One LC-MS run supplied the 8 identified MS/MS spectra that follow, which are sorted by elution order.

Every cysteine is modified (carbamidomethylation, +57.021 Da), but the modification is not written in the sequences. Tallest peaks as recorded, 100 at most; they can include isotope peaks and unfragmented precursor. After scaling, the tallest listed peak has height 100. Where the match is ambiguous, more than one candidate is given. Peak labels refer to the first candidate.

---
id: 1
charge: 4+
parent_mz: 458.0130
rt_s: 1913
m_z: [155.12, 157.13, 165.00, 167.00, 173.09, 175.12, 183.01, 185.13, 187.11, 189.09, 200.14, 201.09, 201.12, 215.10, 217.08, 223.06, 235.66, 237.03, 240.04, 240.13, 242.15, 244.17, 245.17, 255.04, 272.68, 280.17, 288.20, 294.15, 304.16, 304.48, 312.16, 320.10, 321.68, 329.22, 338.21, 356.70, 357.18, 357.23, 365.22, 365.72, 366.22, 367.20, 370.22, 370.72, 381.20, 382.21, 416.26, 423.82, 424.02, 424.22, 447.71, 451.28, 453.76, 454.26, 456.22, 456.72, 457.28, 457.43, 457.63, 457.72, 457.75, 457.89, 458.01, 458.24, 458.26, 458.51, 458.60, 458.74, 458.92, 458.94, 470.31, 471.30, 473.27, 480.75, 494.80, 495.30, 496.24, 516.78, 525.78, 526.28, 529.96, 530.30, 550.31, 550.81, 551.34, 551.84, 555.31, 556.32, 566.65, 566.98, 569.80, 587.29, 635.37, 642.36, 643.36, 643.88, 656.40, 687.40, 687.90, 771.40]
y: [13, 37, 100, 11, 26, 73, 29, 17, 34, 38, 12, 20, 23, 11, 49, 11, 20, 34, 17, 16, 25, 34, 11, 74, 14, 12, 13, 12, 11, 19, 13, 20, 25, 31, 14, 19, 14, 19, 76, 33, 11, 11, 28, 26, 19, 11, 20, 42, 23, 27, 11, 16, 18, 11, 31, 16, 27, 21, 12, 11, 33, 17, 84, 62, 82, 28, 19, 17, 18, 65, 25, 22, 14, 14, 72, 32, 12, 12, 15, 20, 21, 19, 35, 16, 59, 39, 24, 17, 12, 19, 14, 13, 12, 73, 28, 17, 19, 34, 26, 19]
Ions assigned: b2 = 242.15, b3 = 357.18, y3-NH3 = 357.23, y8 2+ = 451.28, prec-NH3 4+ = 453.76, prec 4+ = 458.01, prec 4+ 13C = 458.26, prec 4+ 13C2 = 458.51, y4 = 471.30, y9 2+ = 494.80, y9 2+ 13C = 495.30, y15 3+ = 529.96, y15 3+ 13C = 530.30, y10 2+ = 551.34, y10 2+ 13C = 551.84, y12-NH3 2+ = 635.37, y12 2+ = 643.88, y13 2+ = 687.40, y13 2+ 13C = 687.90
Sequence: LQDVSGQLSSSKKPARK (almost certain)
Molecular formula: C77H137N25O26
Error: +3.4 ppm
Backbone bonds with an ion: 8 of 16
Taxon: Homo sapiens

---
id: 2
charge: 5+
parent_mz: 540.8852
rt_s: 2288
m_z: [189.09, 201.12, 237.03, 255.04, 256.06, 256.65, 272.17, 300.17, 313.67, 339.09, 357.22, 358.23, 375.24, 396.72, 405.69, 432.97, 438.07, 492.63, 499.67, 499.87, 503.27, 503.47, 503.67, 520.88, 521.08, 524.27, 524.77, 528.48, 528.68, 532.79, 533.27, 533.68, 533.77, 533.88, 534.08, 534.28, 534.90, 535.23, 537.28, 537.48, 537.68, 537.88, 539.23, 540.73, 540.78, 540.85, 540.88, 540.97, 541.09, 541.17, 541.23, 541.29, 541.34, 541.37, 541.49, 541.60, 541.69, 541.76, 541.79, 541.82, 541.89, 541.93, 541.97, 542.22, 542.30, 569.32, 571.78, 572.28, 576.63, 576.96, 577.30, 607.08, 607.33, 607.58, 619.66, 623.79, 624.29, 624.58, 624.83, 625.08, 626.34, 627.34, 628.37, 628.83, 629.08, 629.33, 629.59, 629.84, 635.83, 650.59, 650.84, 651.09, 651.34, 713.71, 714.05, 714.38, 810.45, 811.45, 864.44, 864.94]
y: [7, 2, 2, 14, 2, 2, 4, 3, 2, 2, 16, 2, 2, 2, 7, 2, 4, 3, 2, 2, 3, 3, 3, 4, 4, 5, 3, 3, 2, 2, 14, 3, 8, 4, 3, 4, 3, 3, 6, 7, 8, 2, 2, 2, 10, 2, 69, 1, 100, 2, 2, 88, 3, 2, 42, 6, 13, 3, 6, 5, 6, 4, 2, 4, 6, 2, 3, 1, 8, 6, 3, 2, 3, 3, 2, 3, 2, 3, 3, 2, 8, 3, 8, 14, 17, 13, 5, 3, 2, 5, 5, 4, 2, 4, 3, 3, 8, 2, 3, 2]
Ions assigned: b2 = 189.09, y4 2+ = 256.65, y6 2+ = 313.67, y3-H2O = 357.22, y3-H2O 13C = 358.23, y3 = 375.24, y25 5+ = 503.27, y25 5+ 13C = 503.47, y25 5+ 13C2 = 503.67, prec-H2O 5+ = 537.28, prec-NH3 5+ = 537.48, prec-NH3 5+ 13C = 537.68, prec-NH3 5+ 13C2 = 537.88, prec 5+ = 540.88, prec 5+ 13C = 541.09, prec 5+ 13C2 = 541.29, prec 5+ 13C3 = 541.49, y5 = 569.32, y11 2+ = 571.78, y11 2+ 13C = 572.28, y17 3+ = 576.63, y17 3+ 13C = 576.96, y17 3+ 13C2 = 577.30, y6 = 626.34, y6 13C = 627.34, y12 2+ = 635.83, y21 3+ = 713.71, y21 3+ 13C = 714.05, y21 3+ 13C2 = 714.38, y17 2+ = 864.44, y17 2+ 13C = 864.94
Sequence: TSSGTKPSVKPTSATKSDSNLGGHSIR (almost certain)
Molecular formula: C111H190N36O42
Error: +2.1 ppm
Backbone bonds with an ion: 9 of 26
Taxon: Homo sapiens

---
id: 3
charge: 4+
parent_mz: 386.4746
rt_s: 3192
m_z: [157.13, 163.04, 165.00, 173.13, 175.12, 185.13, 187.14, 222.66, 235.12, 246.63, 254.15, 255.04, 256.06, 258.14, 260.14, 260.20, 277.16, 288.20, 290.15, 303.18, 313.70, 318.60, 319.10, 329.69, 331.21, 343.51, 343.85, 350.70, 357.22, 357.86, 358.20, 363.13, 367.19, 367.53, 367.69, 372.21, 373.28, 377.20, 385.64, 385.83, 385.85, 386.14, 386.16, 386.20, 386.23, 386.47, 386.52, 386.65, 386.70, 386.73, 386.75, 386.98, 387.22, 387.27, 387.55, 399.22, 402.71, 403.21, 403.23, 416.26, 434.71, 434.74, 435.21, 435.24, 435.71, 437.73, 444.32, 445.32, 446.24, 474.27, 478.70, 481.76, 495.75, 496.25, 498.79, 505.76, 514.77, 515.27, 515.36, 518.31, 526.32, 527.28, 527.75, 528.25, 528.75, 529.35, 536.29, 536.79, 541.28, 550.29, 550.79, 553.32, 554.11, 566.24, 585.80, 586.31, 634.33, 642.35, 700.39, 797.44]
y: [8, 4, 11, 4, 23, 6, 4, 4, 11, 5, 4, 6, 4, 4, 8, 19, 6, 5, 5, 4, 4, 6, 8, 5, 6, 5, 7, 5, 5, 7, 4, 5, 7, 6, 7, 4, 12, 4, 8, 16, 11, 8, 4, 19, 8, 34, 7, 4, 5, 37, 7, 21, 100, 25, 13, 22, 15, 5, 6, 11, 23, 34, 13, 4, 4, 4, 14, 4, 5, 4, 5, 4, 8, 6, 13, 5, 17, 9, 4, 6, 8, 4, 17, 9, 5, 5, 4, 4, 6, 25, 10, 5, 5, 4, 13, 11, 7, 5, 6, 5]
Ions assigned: y3 2+ = 187.14, y4 2+ = 222.66, b2 = 235.12, b4 2+ = 246.63, y2 = 260.20, b9 3+ = 343.51, b9 3+ 13C = 343.85, b10 3+ = 367.19, b10 3+ 13C = 367.53, y3 = 373.28, prec 4+ = 386.47, b7 2+ = 437.73, y4 = 444.32, y4 13C = 445.32, b9-H2O 2+ = 505.76, b9 2+ = 514.77, b9 2+ 13C = 515.27, y5 = 515.36, y10 2+ = 526.32, b10-H2O 2+ = 541.28, b10 2+ = 550.29, b10 2+ 13C = 550.79, b11 2+ = 585.80, b11 2+ 13C = 586.31, b12 2+ = 642.35
Sequence: HPKEPREPGAALLK (almost certain)
Molecular formula: C69H115N21O19
Error: +1.0 ppm
Backbone bonds with an ion: 7 of 13
Taxon: Homo sapiens

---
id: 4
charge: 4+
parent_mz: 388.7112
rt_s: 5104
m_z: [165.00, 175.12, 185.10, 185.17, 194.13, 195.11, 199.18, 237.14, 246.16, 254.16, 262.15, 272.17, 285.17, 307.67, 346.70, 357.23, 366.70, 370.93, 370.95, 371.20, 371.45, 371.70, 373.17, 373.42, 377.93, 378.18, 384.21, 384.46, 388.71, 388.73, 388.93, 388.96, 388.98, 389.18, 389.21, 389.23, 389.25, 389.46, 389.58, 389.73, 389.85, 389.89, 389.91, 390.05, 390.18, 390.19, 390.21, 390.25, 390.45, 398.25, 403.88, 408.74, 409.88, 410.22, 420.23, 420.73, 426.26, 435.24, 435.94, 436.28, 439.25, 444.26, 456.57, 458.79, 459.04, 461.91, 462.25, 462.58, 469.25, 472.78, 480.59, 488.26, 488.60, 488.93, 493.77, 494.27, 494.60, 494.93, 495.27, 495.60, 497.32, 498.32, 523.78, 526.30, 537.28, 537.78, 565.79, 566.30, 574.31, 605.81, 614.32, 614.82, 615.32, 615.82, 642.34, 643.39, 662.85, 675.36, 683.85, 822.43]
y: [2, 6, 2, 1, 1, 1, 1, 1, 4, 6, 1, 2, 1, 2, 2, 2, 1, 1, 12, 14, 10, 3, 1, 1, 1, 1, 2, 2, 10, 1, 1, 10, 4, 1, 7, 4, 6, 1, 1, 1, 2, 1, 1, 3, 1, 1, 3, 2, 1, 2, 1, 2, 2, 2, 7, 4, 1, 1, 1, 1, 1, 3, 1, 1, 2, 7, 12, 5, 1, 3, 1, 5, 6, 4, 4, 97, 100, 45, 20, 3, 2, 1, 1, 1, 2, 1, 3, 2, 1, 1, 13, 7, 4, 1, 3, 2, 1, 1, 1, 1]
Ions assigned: y1 = 175.12, y2-H2O = 254.16, y2 = 272.17, y5 2+ = 346.70, y12 4+ = 370.95, y12 4+ 13C = 371.20, y12 4+ 13C2 = 371.45, y12 4+ 13C3 = 371.70, prec-H2O 4+ = 384.21, prec-H2O 4+ 13C = 384.46, prec 4+ = 388.71, prec 4+ 13C = 388.96, internal PGSF = 389.18, prec 4+ 13C2 = 389.21, prec 4+ 13C3 = 389.46, y10 3+ = 409.88, y10 3+ 13C = 410.22, y6 2+ = 420.23, y6 2+ 13C = 420.73, y3 = 435.24, y11 3+ = 461.91, b5-NH3 = 462.25, y7 2+ = 493.77, y12 3+ = 494.27, y12 3+ 13C = 494.60, y12 3+ 13C2 = 494.93, internal PRPGS = 495.27, y8 2+ = 537.28, y8 2+ 13C = 537.78, y9 2+ = 565.79, y4-NH3 = 574.31, y10 2+ = 614.32, y10 2+ 13C = 614.82, y10 2+ 13C2 = 615.32, y10 2+ 13C3 = 615.82, internal PRPGSF = 642.34, y5-NH3 = 675.36, y11-NH3 2+ = 683.85, y6-NH3 = 822.43
Sequence: APRPGSFFTRYPR (almost certain)
Molecular formula: C72H106N22O17
Error: +3.3 ppm
Backbone bonds with an ion: 11 of 12
Taxon: Homo sapiens

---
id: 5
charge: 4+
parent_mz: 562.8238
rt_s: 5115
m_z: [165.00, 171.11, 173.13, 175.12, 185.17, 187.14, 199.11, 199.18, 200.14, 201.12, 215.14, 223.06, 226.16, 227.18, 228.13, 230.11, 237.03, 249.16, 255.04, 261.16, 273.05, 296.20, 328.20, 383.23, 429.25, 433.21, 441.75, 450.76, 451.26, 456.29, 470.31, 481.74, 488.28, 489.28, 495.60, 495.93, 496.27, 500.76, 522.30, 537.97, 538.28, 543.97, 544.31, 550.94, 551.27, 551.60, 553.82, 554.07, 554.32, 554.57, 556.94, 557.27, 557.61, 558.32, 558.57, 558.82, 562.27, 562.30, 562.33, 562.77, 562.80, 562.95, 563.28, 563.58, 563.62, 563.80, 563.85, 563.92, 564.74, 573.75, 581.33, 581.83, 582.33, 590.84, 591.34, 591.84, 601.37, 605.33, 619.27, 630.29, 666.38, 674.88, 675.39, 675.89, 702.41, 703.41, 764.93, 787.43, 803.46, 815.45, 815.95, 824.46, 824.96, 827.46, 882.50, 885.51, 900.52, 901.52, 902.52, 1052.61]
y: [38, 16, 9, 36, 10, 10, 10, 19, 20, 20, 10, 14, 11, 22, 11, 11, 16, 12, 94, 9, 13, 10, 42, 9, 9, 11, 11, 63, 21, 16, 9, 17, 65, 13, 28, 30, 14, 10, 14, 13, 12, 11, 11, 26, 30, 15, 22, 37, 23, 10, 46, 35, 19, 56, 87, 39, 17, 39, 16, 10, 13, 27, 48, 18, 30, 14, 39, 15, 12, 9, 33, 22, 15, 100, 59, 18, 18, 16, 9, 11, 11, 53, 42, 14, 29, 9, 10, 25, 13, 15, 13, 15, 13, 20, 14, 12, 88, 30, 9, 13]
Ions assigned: internal IG = 171.11, internal SL-CO = 173.13, internal TI-CO = 187.14, internal PT = 199.11, b2 = 200.14, internal SL = 201.12, internal TI = 215.14, internal PK = 226.16, internal LN = 228.13, internal TQ = 230.11, y2 = 261.16, b4 = 429.25, y9-H2O 2+ = 441.75, y9 2+ = 450.76, internal PKQP = 451.26, y5 = 488.28, y5 13C = 489.28, internal PKQPA = 522.30, prec-H2O 4+ = 558.32, prec-NH3 4+ = 558.57, prec-NH3 4+ 13C = 558.82, internal PAPTTI = 581.33, internal PAPTTI 13C = 582.33, b11 2+ = 590.84, b11 2+ 13C = 591.34, b11 2+ 13C2 = 591.84, y6 = 601.37, b13 2+ = 674.88, b13 2+ 13C = 675.39, b13 2+ 13C2 = 675.89, y7 = 702.41, y7 13C = 703.41, b15-H2O 2+ = 764.93, y8 = 803.46, b16-H2O 2+ = 815.45, b16-H2O 2+ 13C = 815.95, b16 2+ = 824.46, b16 2+ 13C = 824.96, b8 = 827.46, y9-H2O = 882.50, y9 = 900.52, y9 13C = 901.52, y9 13C2 = 902.52, b10 = 1052.61
Sequence: AKTQPTSLPKQPAPTTIGGLNK (almost certain)
Molecular formula: C99H170N28O31
Error: +3.3 ppm
Backbone bonds with an ion: 11 of 21
Taxon: Homo sapiens

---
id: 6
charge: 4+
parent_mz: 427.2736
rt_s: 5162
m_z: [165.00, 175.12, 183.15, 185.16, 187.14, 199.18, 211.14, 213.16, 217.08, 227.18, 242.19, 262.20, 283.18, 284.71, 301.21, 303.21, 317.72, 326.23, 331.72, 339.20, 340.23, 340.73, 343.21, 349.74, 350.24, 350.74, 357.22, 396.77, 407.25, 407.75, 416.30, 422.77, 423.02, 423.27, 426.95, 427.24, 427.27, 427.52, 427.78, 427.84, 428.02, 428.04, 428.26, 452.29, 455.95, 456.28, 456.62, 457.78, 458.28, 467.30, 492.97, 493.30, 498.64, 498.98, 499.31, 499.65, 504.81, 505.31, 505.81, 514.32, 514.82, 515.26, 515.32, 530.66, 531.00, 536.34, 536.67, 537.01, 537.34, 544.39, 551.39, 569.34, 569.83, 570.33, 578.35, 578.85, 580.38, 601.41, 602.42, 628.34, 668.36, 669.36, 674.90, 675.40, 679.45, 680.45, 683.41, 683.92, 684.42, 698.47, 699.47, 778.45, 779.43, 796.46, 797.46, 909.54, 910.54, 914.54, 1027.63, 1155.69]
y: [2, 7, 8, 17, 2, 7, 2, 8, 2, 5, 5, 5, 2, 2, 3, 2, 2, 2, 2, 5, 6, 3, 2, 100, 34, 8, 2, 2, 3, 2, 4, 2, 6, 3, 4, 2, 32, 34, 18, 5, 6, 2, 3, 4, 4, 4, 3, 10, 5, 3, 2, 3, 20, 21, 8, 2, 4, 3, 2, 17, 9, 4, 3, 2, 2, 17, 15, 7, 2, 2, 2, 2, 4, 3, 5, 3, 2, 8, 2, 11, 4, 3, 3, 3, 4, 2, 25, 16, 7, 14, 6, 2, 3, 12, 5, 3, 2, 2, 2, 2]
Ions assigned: y1 = 175.12, a2 = 185.16, b4-NH3 2+ = 211.14, b2 = 213.16, internal TD = 217.08, internal LK = 242.19, internal PGK = 283.18, y5 2+ = 301.21, y2 = 303.21, b6-NH3 2+ = 331.72, internal PIQ = 339.20, b6 2+ = 340.23, b6 2+ 13C = 340.73, y6 2+ = 349.74, y6 2+ 13C = 350.24, y6 2+ 13C2 = 350.74, b7 2+ = 396.77, y7 2+ = 407.25, y7 2+ 13C = 407.75, y3 = 416.30, prec-H2O 4+ = 422.77, prec-NH3 4+ = 423.02, prec-NH3 4+ 13C = 423.27, prec 4+ = 427.27, prec 4+ 13C = 427.52, prec 4+ 13C2 = 427.78, prec 4+ 13C3 = 428.02, internal PIQL = 452.29, y12 3+ = 455.95, internal IQLT = 456.28, y8 2+ = 457.78, y8 2+ 13C = 458.28, internal KPIQ = 467.30, y13 3+ = 498.64, y13 3+ 13C = 498.98, y13 3+ 13C2 = 499.31, y13 3+ 13C3 = 499.65, b9 2+ = 504.81, b9 2+ 13C = 505.31, b9 2+ 13C2 = 505.81, y9 2+ = 514.32, y9 2+ 13C = 514.82, y9 2+ 13C2 = 515.32, y14 3+ = 536.34, y14 3+ 13C = 536.67, y14 3+ 13C2 = 537.01, y14 3+ 13C3 = 537.34, y4 = 544.39, b5 = 551.39, y10-H2O 2+ = 569.34, y10-NH3 2+ = 569.83, y10-NH3 2+ 13C = 570.33, y10 2+ = 578.35, y10 2+ 13C = 578.85, y5 = 601.41, y5 13C = 602.42, internal PIQLTD = 668.36, internal PIQLTD 13C = 669.36, y12-NH3 2+ = 674.90, y12-NH3 2+ 13C = 675.40, b6 = 679.45, b6 13C = 680.45, y12 2+ = 683.41, y12 2+ 13C = 683.92, y12 2+ 13C2 = 684.42, y6 = 698.47, y6 13C = 699.47, y8 = 914.54, y9 = 1027.63, y10 = 1155.69
Sequence: VLKPIQLTDPGKIKR (almost certain)
Molecular formula: C78H140N22O20
Error: +2.3 ppm
Backbone bonds with an ion: 13 of 14
Taxon: Homo sapiens

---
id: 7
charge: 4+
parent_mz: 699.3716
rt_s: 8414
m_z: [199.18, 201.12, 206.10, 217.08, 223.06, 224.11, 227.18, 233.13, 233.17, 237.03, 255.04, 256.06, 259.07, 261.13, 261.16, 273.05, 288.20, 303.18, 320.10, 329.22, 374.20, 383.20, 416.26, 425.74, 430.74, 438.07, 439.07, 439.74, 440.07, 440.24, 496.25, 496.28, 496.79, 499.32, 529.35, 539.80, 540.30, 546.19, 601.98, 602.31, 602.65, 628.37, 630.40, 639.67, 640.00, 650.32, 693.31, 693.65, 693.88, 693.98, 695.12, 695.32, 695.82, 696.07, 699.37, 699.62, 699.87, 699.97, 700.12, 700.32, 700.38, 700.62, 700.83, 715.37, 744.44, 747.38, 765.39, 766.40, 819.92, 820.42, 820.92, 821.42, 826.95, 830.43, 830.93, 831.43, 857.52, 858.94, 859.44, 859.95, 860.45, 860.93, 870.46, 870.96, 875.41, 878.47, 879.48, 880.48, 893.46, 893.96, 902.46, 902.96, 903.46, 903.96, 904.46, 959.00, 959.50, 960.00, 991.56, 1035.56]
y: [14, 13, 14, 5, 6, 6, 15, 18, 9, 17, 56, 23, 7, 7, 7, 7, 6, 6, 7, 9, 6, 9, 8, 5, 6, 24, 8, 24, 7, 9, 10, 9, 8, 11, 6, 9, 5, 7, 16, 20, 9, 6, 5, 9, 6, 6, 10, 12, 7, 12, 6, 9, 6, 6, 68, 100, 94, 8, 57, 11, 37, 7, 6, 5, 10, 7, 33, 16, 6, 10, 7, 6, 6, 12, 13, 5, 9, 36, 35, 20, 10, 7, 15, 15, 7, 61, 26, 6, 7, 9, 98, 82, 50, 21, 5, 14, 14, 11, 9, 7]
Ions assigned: internal LI-CO = 199.18, b2 = 201.12, internal TD = 217.08, internal LI = 227.18, internal LM(+15.99)-CO = 233.13, internal LM(+15.99) = 261.13, b8-H2O 2+ = 374.20, b8 2+ = 383.20, b9-H2O 2+ = 430.74, b9 2+ = 439.74, b9 2+ 13C = 440.24, b5 = 496.25, b10 2+ = 496.28, b10 2+ 13C = 496.79, b11 2+ = 539.80, b11 2+ 13C = 540.30, y16 3+ = 601.98, y16 3+ 13C = 602.31, y16 3+ 13C2 = 602.65, y17 3+ = 639.67, y17 3+ 13C = 640.00, y11 2+ = 693.88, prec-NH3 4+ = 695.12, prec 4+ = 699.37, prec 4+ 13C = 699.62, prec 4+ 13C2 = 699.87, prec 4+ 13C3 = 700.12, b8-H2O = 747.38, b8 = 765.39, b8 13C = 766.40, y15-CH4SO 2+ = 826.95, y14 2+ = 830.43, y14 2+ 13C = 830.93, y14 2+ 13C2 = 831.43, y15 2+ = 858.94, y15 2+ 13C = 859.44, y15 2+ 13C2 = 859.95, y15 2+ 13C3 = 860.45, y16-CH4SO 2+ = 870.46, y16-CH4SO 2+ 13C = 870.96, b9 = 878.47, b9 13C = 879.48, b9 13C2 = 880.48, y16-H2O 2+ = 893.46, y16-H2O 2+ 13C = 893.96, y16 2+ = 902.46, y16 2+ 13C = 902.96, y16 2+ 13C2 = 903.46, y16 2+ 13C3 = 903.96, y17 2+ = 959.00, y17 2+ 13C = 959.50, y17 2+ 13C2 = 960.00, b10 = 991.56, y8 = 1035.56
Sequence: TVAHSPTALISGGTDTHLVFRPLM(+15.99)EK (highly likely)
Molecular formula: C123H200N34O38S
Error: +3.2 ppm
Backbone bonds with an ion: 9 of 25
Taxon: Homo sapiens

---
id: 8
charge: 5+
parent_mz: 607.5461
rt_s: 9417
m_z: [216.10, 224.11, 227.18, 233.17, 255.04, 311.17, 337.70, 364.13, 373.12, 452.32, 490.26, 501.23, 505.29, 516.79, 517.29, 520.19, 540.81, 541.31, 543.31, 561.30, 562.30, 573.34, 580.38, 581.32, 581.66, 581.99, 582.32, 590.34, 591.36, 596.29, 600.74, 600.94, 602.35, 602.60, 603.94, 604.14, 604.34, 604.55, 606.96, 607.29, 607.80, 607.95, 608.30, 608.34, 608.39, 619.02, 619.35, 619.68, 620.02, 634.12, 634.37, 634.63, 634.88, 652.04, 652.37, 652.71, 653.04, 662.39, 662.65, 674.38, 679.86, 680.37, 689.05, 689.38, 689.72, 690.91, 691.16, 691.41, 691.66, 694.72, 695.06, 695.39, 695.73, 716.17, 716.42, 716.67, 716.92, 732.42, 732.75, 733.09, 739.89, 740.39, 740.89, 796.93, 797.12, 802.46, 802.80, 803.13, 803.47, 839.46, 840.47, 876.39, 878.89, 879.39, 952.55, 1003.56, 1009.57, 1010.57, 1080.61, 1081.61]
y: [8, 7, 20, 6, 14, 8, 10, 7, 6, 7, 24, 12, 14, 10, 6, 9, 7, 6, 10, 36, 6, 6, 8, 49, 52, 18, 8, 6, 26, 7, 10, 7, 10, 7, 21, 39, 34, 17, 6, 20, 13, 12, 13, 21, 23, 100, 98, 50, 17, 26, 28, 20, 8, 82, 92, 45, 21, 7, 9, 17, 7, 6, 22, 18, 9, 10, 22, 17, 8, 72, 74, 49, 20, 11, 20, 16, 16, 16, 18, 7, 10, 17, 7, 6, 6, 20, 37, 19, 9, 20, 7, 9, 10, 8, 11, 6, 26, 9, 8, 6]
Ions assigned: internal IKPI = 452.32, b5 = 501.23, b10 2+ = 540.81, b10 2+ 13C = 541.31, y14 3+ = 543.31, y15 3+ = 581.32, y15 3+ 13C = 581.66, y15 3+ 13C2 = 581.99, y15 3+ 13C3 = 582.32, b11 2+ = 590.34, prec-H2O 5+ = 603.94, prec-NH3 5+ = 604.14, prec-NH3 5+ 13C = 604.34, prec-NH3 5+ 13C2 = 604.55, y16 3+ = 619.02, y16 3+ 13C = 619.35, y16 3+ 13C2 = 619.68, y16 3+ 13C3 = 620.02, y17 3+ = 652.04, y17 3+ 13C = 652.37, y17 3+ 13C2 = 652.71, y17 3+ 13C3 = 653.04, y12 2+ = 679.86, y12 2+ 13C = 680.37, y18 3+ = 694.72, y18 3+ 13C = 695.06, y18 3+ 13C2 = 695.39, y18 3+ 13C3 = 695.73, y19 3+ = 732.42, y19 3+ 13C = 732.75, y19 3+ 13C2 = 733.09, y21 3+ = 802.46, y21 3+ 13C = 802.80, y21 3+ 13C2 = 803.13, y21 3+ 13C3 = 803.47, b8 = 839.46, b8 13C = 840.47, b9 = 952.55, b10 = 1080.61, b10 13C = 1081.61
Sequence: GDTNIKPILQVINIRPITTGNSPPRYR (highly likely)
Molecular formula: C134H225N41O39
Error: +1.9 ppm
Backbone bonds with an ion: 9 of 26
Taxon: Homo sapiens

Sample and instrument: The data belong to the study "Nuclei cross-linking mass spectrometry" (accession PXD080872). This one is from Homo sapiens. Recorded for this sample: run type: fraction series; strain: HEK293; material: isolated nuclei; treatment: cross-linked with Azide-A-DSBSO; dose: 4 mM; extract: DBCO-enriched cross-linked peptides. For digestion, trypsin was used. Spectra were recorded on Orbitrap Exploris 480 using HCD fragmentation.